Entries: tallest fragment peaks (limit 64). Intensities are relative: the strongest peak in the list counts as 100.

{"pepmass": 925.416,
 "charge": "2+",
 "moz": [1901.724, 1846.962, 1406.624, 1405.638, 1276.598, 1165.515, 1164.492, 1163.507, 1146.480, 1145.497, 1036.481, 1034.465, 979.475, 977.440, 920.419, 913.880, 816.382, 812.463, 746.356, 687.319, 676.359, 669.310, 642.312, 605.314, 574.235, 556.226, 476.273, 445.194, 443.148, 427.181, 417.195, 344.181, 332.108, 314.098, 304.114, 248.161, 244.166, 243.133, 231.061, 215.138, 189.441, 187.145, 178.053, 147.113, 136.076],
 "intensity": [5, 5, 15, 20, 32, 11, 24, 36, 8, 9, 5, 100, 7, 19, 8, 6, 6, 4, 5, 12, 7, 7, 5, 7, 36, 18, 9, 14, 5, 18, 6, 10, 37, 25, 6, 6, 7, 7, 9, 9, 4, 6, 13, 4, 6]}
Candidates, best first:
1) DDTLELEGGDEAEDLTK, probability 0.99
PTMs: none; Backbone bonds with an ion: 13 of 16; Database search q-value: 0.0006; Protein: Regulator of nonsense transcripts 2 (UPF2, Q9HAU5); Taxon: Homo sapiens; Precursor neutral mass: 1848.817 Da; Residues whose order the peaks leave open: D10-E11, D14-L15
Marked peaks: y10 1034.465 | b3 332.108 | b5 574.235 | y11 1163.507 | y12 1276.598 | b3-H2O 314.098 | y13 1405.638 | y9 977.440 | b5-H2O 556.226 | b4-H2O 427.181 | b4 445.194 | b6 687.319 | internal TLE 344.181 | internal TL 215.138 | y4 476.273 | y11-H2O 1145.497 | b2 231.061 | y8 920.419 | y11-NH3 1146.480 | internal LE 243.133 | b6-H2O 669.310 | y5 605.314 | y6 676.359 | a3 304.114 | y2 248.161 | internal TL-CO 187.145 | y1 147.113

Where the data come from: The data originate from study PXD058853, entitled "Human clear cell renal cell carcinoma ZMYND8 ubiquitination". The biological material was derived from Homo sapiens. The study asks how the ubiquitin ligase adaptor SPOP modifies ZMYND8 in clear cell renal cell carcinoma and drives mTOR inhibitor resistance. For this dataset, tagged ZMYND8 was co-expressed with ubiquitin and SPOP in 293T cells and immunopurified (anti-HA or anti-Flag) to map ubiquitination sites. Sample details: strain: HEK293T; material: cell lysate immunoprecipitate; genotype: overexpression of tagged ZMYND8, ubiquitin and SPOP. The protease here was trypsin. Spectra were acquired on LTQ Orbitrap Elite. Fragments with a clear isotope pattern were recalculated as singly charged ions.